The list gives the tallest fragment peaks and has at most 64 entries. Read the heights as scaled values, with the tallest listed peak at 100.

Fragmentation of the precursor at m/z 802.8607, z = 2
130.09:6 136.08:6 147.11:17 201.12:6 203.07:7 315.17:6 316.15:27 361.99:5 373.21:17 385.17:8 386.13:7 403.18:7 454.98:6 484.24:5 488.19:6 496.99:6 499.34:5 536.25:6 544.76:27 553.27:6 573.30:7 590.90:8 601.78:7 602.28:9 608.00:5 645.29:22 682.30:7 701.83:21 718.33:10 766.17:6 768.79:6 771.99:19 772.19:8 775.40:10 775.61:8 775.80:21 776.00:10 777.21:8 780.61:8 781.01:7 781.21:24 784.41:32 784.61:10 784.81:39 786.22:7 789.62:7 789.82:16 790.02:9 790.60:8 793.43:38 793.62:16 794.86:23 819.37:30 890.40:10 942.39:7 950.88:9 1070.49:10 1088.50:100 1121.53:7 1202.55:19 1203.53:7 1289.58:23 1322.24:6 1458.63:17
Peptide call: SDISNPTAHENYEK
Probability correct: 0.99
Next best: -
Matched intensity: 46%; Neutral mass: 1603.707 Da; Residues whose order the peaks leave open: S1-D2, P6-T7, N11-E13
Peaks accounted for: 1088.50 is y(9); 819.37 is y(6); 316.15 is b(3); 544.76 is y(9)^2+; 1289.58 is y(11); 645.29 is y(11)^2+; 701.83 is y(12)^2+; 1202.55 is y(10); 147.11 is y(1); 1458.63 is b(13); 1070.49 is y(9)-H2O; 890.40 is y(7); 602.28 is y(10)^2+ iso1; 385.17 is b(4)-H2O; 403.18 is b(4); 682.30 is y(5); 203.07 is b(2); 601.78 is y(10)^2+; 536.25 is internal PTAHE; 553.27 is y(4); 130.09 is y(1)-NH3; 315.17 is internal ISN; 136.08 is immonium Y; 201.12 is internal IS

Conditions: The sample was sourced from Homo sapiens. The technique used to fragment the peptides was HCD.